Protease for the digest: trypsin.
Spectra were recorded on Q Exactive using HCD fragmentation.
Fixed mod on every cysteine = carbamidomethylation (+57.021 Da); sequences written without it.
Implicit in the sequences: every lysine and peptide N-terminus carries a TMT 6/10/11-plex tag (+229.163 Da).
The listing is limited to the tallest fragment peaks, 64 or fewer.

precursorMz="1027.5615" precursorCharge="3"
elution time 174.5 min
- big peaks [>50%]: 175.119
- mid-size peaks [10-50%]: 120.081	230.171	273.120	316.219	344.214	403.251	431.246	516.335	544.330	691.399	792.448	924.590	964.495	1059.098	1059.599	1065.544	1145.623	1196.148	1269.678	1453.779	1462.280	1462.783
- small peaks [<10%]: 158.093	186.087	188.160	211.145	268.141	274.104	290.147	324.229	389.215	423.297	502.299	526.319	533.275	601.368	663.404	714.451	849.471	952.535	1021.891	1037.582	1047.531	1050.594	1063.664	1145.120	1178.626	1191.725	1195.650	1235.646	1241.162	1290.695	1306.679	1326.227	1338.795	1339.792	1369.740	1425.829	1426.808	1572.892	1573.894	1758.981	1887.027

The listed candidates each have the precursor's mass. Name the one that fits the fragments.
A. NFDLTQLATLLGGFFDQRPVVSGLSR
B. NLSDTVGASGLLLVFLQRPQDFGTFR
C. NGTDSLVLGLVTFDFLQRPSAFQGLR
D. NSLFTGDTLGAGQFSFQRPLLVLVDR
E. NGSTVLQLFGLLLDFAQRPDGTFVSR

The answer is D.

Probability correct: 99%
Assignments: y1 at 175.119; y2 at 290.147; y3 at 389.215; y4 at 502.299; y5 at 601.368; y6 at 714.451; y8 at 924.590; y19++ at 1059.098; y21++ at 1145.120; y22++ at 1195.650; b1 at 344.214; b2 at 431.246; b3 at 544.330; b4 at 691.399; b5 at 792.448; b6 at 849.471; b7 at 964.495; b8 at 1065.544; b9 at 1178.626; b10 at 1235.646; b11 at 1306.679; b25++ at 1453.779; y1-NH3 at 158.093; y2-NH3 at 273.120; y9-NH3 at 1063.664; y10-NH3 at 1191.725; y11-NH3 at 1338.795; y12-NH3 at 1425.829; y13-NH3 at 1572.892; y19-NH3++ at 1050.594; b3-H2O at 526.319; b8-H2O at 1047.531; a1 at 316.219; a2 at 403.251; a3 at 516.335; a4 at 663.404; prec-NH3+++ at 1021.891; int. GQ at 186.087; int. PL at 211.145; int. TGD at 274.104; int. PLL at 324.229; int. PLLV at 423.297; Imm-F at 120.081; whole tag at 230.171; y19++ 13C at 1059.599; y21++ 13C at 1145.623; y11-NH3 13C at 1339.792; y13-NH3 13C at 1573.894